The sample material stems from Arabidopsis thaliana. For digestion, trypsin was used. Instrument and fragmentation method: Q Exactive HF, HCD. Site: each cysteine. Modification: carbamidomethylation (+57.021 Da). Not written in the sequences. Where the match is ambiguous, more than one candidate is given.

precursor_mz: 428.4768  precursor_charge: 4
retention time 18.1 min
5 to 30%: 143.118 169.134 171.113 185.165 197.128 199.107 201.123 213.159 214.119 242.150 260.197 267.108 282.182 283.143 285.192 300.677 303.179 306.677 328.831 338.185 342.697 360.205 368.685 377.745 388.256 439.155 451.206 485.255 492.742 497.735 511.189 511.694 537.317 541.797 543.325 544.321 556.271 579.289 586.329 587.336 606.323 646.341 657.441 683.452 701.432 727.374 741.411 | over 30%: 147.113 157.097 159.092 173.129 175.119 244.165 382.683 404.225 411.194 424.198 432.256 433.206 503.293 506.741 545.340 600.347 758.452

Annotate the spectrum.
y1	175.119
y2	303.179
y3	404.225
y4	503.293
y5	600.347
y5++	300.677
b6++	382.683
b7++	433.206
b8++	506.741
b9++	556.271
b7-H2O++	424.198
b8-H2O++	497.735

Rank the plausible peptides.
HFRGEHTFVPVTQR
Posterior probability: 99%
Other contenders: none in contention

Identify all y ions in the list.
y1, y2, y3, y4 and y5.

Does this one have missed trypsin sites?
No cut occurred after R3, so the count is 1.

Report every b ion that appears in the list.
b6, b7, b8 and b9.